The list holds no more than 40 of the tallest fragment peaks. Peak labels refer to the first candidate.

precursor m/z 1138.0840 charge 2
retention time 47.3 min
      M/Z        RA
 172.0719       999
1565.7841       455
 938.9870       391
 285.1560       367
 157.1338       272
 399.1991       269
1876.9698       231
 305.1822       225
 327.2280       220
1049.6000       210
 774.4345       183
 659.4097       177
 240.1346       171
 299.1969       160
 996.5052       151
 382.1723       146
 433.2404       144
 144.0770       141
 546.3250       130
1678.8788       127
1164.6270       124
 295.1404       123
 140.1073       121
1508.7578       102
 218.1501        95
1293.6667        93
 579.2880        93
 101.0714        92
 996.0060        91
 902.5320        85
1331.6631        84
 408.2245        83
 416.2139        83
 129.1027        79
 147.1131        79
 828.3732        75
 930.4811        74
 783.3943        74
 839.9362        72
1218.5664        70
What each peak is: 147.1131 y1 +K, 218.1501 y2 +A, 305.1822 y3 +S, 433.2404 y4 +Q, 546.3250 y5 +L, 659.4097 y6 +L, 774.4345 y7 +D, 902.5320 y8 +K, 1049.6000 y9 +F, 1164.6270 y10 +D, 1293.6667 y11 +E, 1508.7578 y13 +SQ, 1565.7841 y14 +G, 783.3943 y14^2, 1678.8788 y15 +L, 839.9362 y15^2, 1876.9698 y17 +PT, 938.9870 y17^2, 996.0060 y18^2 +N, 172.0719 b1 +[Carbamyl]-Q, 285.1560 b2 +I, 399.1991 b3 +N, 129.1027 y1-H2O, 416.2139 y4-NH3, 930.4811 y17-NH3^2, 382.1723 b3-NH3, 579.2880 b5-H2O, 144.0770 a1, 101.0714 immonium Q, 996.5052 y18^2 iso1
Interpretation: [Carbamyl]-QINPTLGSQEDFKDLLQSAK
Probability: 0.90
Close rivals: nothing close
Molecular formula: C98H159N27O35
Precursor mass error: +1.9 ppm
Explained intensity: 80%
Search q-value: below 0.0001
Protein: Amino acid transporter heavy chain SLC3A2 (Slc3a2, P10852)
Taxon: Mus musculus
Precursor neutral mass: 2274.153 Da

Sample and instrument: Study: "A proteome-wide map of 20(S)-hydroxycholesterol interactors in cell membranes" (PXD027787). The sample is from Mus musculus. Recorded for this sample: strain: NIH3T3; material: cell lysate; extract: biotinylated 20(S)-hydroxycholesterol probe pulldown. The digesting enzyme was trypsin. The spectra were recorded with HCD fragmentation.